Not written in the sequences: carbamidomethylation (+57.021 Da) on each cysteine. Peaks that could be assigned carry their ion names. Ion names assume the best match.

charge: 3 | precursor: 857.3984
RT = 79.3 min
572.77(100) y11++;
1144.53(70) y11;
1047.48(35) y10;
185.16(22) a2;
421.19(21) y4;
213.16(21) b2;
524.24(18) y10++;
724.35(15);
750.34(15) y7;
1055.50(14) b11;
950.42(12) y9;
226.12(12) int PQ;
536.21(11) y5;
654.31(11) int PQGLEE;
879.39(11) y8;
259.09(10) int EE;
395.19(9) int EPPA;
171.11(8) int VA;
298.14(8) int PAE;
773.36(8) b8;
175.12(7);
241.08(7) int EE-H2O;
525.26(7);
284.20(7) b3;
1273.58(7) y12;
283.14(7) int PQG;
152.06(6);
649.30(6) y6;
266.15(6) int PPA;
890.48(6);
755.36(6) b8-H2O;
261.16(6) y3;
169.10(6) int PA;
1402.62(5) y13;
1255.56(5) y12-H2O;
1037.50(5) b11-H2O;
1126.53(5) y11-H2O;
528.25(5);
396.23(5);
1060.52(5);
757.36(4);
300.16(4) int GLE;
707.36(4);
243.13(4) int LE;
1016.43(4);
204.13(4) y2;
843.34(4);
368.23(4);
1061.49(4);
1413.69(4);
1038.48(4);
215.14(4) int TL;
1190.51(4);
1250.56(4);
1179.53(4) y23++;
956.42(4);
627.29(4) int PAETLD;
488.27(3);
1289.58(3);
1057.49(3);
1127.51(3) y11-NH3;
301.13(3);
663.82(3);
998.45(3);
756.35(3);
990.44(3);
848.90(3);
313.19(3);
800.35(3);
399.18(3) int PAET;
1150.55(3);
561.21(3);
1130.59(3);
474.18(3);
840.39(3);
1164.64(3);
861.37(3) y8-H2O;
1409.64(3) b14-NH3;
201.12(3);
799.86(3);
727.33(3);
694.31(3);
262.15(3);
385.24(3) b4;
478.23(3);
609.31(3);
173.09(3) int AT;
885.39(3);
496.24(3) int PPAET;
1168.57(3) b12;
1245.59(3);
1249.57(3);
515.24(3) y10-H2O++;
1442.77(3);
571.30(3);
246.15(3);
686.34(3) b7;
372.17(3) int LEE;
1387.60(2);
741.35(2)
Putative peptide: IVATGEDSPQGLEEPPAETLDCGGK, 99%
Theoretical neutral mass: 2569.1854 Da; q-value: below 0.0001; From protein: Dihydroorotase, multifunctional complex type (SPO0284, Q5LX78); Protein positions: 31-55; Precursor neutral mass: 2569.173 Da

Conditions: Organisms in this study: Alteromonas macleodii and Ruegeria pomeroyi DSS-3. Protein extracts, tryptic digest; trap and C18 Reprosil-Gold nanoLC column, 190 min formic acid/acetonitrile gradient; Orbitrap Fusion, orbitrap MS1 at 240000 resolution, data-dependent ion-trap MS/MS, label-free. Experimental condition: strain: DSS-3; material: cells; medium: glucose + acetate. Peptides were produced with trypsin as the protease. Source instrument: Orbitrap Fusion.